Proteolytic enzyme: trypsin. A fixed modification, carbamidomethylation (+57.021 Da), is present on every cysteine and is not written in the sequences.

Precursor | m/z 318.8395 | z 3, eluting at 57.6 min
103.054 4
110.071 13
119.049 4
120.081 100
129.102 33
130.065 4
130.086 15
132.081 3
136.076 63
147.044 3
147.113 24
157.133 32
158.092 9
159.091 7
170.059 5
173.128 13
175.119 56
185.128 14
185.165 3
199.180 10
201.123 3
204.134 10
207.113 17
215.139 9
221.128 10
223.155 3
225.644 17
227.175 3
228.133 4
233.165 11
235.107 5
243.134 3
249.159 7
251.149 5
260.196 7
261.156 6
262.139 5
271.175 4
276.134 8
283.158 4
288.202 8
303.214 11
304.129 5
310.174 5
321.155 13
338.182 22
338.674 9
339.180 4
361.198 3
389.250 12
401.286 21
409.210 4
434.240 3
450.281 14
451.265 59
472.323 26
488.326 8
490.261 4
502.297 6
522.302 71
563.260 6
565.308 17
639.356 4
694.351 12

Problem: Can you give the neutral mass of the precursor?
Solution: The m/z less the proton mass (1.00728), all multiplied by 3, is 953.497 Da.

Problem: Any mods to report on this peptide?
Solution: Yes, it has deamidation on N4.

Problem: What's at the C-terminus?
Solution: R (arginine).

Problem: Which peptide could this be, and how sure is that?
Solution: FIEN(+0.98)FKR
P(correct): 0.98

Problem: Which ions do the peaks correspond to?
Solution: 175.119 y1 | 303.214 y2 | 450.281 y3 | 225.644 y3^2 | 565.308 y4 | 283.158 y4^2 | 694.351 y5 | 261.156 b2 | 158.092 y1-17 | 338.674 y5-18^2 | 233.165 a2 | 120.081 imm. F

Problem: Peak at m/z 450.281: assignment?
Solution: m/z 450.281 is labelled y3, which refers to the last 3 residues (FKR), charge 1+.

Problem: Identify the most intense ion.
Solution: The ion at m/z 120.081 is imm. F, corresponding to the immonium ion of phenylalanine.

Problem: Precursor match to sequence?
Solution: Expected m/z 318.8396; deviation -0.4 ppm.

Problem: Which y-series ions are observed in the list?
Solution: y1, y2, y3, y4 and y5.